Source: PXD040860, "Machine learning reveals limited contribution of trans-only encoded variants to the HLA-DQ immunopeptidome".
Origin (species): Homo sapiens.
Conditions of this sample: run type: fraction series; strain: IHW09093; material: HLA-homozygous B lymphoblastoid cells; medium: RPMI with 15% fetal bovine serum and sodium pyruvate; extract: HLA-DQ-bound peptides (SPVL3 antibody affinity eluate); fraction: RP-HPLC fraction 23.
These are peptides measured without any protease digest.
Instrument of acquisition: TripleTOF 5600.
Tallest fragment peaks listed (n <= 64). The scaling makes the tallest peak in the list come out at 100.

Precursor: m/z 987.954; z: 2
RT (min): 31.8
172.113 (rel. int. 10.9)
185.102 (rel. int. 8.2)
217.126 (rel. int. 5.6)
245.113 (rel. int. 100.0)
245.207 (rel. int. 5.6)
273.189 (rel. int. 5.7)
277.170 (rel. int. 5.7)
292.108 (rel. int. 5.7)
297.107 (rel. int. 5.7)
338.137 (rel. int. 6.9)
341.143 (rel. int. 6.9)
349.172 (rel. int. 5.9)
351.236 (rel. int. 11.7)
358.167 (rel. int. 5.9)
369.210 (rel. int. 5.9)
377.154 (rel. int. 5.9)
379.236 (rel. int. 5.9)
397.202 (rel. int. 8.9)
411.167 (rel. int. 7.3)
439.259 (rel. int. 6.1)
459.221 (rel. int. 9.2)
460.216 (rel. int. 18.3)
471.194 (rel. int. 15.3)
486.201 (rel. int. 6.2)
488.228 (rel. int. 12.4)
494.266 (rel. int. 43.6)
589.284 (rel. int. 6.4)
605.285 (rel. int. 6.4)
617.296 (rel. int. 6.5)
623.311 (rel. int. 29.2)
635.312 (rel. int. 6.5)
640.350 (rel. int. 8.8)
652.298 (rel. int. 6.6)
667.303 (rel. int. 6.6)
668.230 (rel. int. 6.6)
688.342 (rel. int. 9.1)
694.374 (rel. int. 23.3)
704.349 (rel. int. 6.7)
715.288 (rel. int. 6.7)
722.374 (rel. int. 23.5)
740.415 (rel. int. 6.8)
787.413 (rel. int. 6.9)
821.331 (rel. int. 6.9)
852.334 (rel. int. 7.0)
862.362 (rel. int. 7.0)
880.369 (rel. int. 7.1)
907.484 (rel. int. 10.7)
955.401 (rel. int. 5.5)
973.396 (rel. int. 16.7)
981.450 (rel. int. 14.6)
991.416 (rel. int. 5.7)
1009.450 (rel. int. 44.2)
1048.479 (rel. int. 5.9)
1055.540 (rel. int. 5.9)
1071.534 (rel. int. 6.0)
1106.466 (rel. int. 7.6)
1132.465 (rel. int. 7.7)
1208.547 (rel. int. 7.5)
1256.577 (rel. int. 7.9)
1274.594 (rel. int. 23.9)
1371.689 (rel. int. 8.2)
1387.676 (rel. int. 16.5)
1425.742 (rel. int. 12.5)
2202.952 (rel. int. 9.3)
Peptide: FPDQFSTGEPPALDEVPE (very likely)
Chemical formula: C89H127N19O32
Theoretical neutral mass: 1973.8895 Da
Bonds covered: 5 of 17
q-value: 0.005
Source protein: Carboxypeptidase D (CPD, O75976)
Location: 220-237
Order not fixed by the main ion series: F1-G8, E9-P10, P11-A12, D14-V16, P17-E18
Annotated peaks:
| m/z | ion |
|---|---|
| 245.11 | y2 |
| 1274.59 | b12 |
| 1387.68 | b13 |
| 471.19 | b4-NH3 |
| 1256.58 | b12-H2O |
| 1106.47 | b10 |
| 880.37 | b8 |
| 862.36 | b8-H2O |
| 341.14 | int(PDQ) |
| 379.24 | int(PPAL) |
| 991.42 | b9-H2O |